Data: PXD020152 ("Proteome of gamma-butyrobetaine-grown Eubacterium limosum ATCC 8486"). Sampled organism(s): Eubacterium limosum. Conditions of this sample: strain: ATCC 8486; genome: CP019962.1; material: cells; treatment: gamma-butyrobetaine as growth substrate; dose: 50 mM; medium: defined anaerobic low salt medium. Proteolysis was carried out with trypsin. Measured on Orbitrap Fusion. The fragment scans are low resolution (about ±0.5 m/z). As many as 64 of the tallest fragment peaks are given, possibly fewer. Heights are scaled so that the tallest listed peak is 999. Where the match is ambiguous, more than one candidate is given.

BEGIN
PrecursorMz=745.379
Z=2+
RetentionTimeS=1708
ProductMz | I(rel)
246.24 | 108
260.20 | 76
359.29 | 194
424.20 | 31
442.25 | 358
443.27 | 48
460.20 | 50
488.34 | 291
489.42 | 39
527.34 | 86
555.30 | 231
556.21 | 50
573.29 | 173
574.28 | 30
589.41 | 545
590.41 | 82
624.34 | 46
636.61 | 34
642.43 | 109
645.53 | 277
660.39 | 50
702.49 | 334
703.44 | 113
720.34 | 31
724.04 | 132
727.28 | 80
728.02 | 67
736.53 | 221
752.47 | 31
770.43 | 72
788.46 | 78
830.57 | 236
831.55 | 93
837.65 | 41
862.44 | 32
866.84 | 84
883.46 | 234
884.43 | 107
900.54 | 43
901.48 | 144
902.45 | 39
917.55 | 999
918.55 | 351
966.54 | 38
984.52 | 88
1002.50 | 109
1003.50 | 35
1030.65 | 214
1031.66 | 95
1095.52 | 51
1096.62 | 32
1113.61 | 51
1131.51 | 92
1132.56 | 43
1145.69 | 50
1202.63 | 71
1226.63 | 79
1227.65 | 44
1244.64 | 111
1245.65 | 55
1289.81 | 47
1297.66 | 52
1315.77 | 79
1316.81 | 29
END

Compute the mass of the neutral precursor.
By the relation M = (m/z − 1.00728) × 2, M is 1488.743 Da.

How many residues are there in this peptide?
14 residues in total.

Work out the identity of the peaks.
y2 +AR 246.24
y3 +I 359.29
y4 +E 488.34
y5 +T 589.41
y6 +I 702.49
y7 +Q 830.57
y8 +S 917.55
y9 +I 1030.65
y10 +D 1145.69
y11 +G 1202.63
y12 +S 1289.81
y12(2+) 645.53
b5 460.20
b6 +I 573.29
b7 +S 660.39
b8 +Q 788.46
b9 +I 901.48
b10 +T 1002.50
b11 +E 1131.51
b12 +I 1244.64
b13 +A 1315.77
y8-NH3 900.54
b5-H2O 442.25
b6-H2O 555.30
b7-H2O 642.43
b8-H2O 770.43
b9-H2O 883.46
b10-H2O 984.52
b11-H2O 1113.61
b12-H2O 1226.63
b13-H2O 1297.66
a3 260.20
precursor-H2O(2+) 736.53
b5-H2O iso1 443.27
y4 iso1 489.42
b6-H2O iso1 556.21
b6 iso1 574.28
y5 iso1 590.41
y6 iso1 703.44
y7 iso1 831.55
b9 iso1 902.45
y8 iso1 918.55
b10 iso1 1003.50
y9 iso1 1031.66
b11 iso1 1132.56
b12 iso1 1245.65
b13 iso1 1316.81

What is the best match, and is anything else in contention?
#1 EASGDISQITEIAR [99%]

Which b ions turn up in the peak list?
b5, b6, b7, b8, b9, b10, b11, b12 and b13.

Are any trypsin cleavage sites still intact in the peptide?
No, none.

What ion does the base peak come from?
The signal at m/z 917.55 is annotated y8: the last 8 residues (SQITEIAR), charge 1+.